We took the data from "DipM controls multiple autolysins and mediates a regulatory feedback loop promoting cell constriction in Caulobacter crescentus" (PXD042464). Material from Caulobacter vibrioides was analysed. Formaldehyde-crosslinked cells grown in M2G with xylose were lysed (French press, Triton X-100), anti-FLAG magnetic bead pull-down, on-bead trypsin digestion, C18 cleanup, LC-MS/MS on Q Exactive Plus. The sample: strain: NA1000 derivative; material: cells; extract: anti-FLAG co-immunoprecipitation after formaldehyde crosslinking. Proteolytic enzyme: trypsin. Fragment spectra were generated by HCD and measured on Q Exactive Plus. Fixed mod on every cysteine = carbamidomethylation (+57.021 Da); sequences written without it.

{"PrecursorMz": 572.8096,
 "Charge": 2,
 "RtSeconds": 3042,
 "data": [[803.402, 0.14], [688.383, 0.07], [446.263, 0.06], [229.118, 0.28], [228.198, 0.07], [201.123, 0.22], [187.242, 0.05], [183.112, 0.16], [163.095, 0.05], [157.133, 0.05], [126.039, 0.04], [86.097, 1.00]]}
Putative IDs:
- LDIDLEDAIK, probability 90%
Modifications: none | Chemical formula: C50H85N11O19 | Theoretical neutral mass: 1143.6023 Da | Precursor error: +2.0 ppm | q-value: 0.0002 | Precursor neutral mass: 1143.605 Da | Order not shown by the fragments: L1-D2, L5-E6, D7-K10
Assignments:
86.097 imm. L/I
201.123 a2
229.118 b2
446.263 y4
688.383 y6
803.402 y7